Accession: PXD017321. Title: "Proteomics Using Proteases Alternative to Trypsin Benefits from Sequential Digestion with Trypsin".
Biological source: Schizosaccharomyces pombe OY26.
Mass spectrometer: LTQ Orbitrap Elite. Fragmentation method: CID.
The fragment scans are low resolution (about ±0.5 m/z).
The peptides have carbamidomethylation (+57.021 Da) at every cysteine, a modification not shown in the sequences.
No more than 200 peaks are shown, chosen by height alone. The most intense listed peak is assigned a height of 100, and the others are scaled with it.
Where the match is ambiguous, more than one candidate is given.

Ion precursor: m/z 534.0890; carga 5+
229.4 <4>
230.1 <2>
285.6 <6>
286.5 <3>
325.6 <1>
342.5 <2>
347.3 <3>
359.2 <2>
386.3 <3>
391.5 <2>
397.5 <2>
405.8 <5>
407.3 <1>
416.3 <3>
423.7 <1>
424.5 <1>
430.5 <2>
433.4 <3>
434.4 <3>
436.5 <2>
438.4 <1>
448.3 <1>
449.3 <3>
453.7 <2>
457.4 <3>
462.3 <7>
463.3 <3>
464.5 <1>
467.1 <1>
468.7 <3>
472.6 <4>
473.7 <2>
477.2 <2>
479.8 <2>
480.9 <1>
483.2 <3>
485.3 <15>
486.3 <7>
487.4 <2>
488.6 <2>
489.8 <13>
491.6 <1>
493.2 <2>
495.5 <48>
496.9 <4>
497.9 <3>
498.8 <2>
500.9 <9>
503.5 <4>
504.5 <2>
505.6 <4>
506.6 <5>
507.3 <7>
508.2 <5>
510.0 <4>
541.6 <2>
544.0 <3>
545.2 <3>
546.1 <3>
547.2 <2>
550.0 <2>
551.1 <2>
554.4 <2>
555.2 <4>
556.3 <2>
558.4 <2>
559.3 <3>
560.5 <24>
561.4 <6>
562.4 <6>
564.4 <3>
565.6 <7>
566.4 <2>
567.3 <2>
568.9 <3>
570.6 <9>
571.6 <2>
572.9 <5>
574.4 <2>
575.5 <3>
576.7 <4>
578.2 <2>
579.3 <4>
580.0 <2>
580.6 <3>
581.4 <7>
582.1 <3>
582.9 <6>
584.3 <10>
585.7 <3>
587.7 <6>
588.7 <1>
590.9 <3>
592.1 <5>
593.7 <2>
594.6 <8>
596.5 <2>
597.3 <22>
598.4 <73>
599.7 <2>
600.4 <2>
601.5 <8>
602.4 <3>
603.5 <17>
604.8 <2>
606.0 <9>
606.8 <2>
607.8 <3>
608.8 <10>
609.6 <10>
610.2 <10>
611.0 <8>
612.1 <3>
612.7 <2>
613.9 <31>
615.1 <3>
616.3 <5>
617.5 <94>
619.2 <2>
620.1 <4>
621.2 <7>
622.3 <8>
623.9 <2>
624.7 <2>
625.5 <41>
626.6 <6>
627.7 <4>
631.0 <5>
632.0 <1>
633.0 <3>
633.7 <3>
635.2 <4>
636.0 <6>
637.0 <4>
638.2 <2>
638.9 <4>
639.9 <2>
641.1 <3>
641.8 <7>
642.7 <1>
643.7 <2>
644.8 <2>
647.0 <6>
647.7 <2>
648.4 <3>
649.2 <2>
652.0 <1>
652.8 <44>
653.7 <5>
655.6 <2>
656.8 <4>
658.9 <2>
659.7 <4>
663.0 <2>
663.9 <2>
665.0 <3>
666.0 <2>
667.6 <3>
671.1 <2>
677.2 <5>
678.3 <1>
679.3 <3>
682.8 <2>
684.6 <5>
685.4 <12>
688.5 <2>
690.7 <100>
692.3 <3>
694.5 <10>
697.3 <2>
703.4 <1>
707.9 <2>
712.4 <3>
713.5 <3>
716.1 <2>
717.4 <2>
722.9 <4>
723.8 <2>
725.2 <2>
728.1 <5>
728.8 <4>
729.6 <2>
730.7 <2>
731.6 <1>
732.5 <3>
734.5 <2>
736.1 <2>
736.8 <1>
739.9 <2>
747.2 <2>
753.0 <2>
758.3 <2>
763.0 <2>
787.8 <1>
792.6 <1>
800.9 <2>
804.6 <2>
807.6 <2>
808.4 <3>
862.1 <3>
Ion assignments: y4 at 462.3; b4 at 485.3; y14^3+ at 560.5; b14^3+ at 584.3; b5 at 598.4; b10^2+ at 608.8; y16^3+ at 652.8; y17^3+ at 690.7; b6 at 712.4
Match: DNRVINYLARTYNRKNNVDVTK
Reliability: near certain
Elemental formula: C114H188N38O36 | Explained intensity: 25% | Backbone bonds with an ion: 7 of 21 | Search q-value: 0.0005 | Source protein: Endoplasmic reticulum chaperone BiP (bip1, P36604) | Organism: Schizosaccharomyces pombe | Residues whose order the peaks leave open: D1-V4, Y7-L8, A9-R10, T11-R14, K15-V18, D19-K22